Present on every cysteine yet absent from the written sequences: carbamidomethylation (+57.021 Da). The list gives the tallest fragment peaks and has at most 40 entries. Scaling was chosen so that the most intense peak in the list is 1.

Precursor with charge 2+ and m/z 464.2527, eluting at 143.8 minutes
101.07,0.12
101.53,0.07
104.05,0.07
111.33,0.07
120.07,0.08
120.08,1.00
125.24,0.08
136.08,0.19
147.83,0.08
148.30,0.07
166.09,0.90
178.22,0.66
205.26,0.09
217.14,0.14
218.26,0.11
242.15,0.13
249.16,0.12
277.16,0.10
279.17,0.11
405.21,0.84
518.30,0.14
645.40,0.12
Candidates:
* VYAALMIF, 98%
Modified residues: none
Calculated monoisotopic mass: 926.4936 Da
Matched intensity: 62%
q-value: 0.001
Source protein: Voltage-dependent N-type calcium channel subunit alpha-1B (CACNA1B, Q00975)
Taxon: Homo sapiens
Residues the ladder does not order: V1-A4
Marked peaks:
101.07,0.12 = none
101.53,0.07 = none
104.05,0.07 = imm. M
111.33,0.07 = none
120.07,0.08 = none
120.08,1.00 = imm. F
125.24,0.08 = none
136.08,0.19 = imm. Y
147.83,0.08 = none
148.30,0.07 = none
166.09,0.90 = y1
178.22,0.66 = none
205.26,0.09 = none
217.14,0.14 = none
218.26,0.11 = none
242.15,0.13 = none
249.16,0.12 = none
277.16,0.10 = none
279.17,0.11 = y2
405.21,0.84 = b4
518.30,0.14 = b5
645.40,0.12 = none

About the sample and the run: Organism of origin: Homo sapiens. Experimental condition: material: retinal pigment epithelium, organelle-enriched fraction; clinical group: early AMD (Minnesota Grading System stage 2). Protein digestion was performed with trypsin. Instrument: Orbitrap Fusion Lumos.